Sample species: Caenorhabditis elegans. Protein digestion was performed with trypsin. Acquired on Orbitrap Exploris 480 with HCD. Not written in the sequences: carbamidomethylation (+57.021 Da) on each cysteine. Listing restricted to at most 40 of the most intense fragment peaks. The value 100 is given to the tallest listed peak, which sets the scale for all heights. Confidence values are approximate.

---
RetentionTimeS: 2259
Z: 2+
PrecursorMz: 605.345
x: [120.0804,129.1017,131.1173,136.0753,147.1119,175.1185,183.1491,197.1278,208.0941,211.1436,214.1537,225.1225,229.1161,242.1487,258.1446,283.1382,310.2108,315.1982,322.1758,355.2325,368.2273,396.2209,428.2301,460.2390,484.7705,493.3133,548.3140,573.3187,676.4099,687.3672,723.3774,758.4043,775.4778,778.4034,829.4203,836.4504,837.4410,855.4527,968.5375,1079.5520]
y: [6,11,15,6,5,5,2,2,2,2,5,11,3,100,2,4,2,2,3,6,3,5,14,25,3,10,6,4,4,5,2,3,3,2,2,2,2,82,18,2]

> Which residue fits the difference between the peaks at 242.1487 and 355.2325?
Measured gap 113.0838 versus residue mass 113.0841: a match to leucine or isoleucine (L/I).

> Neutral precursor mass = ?
The neutral mass is 1208.675 Da, from (m/z − 1.00728) × 2.

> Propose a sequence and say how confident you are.
LQIPANLPSEK
How sure: confident, 99%
Alternatives: none close

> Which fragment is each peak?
{"y1-18": 129.1017, "y1": 147.1119, "internal-IP-28": 183.1491, "internal-IP": 211.1436, "a2": 214.1537, "b2-17": 225.1225, "b2": 242.1487, "y2-18": 258.1446, "internal-PAN": 283.1382, "b3": 355.2325, "internal-IPAN": 396.2209, "y8^2+": 428.2301, "y4": 460.2390, "y9^2+": 484.7705, "y5": 573.3187, "y6": 687.3672, "y7": 758.4043, "y8-18": 837.4410, "y8": 855.4527, "y9": 968.5375}

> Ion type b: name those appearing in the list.
b2 and b3.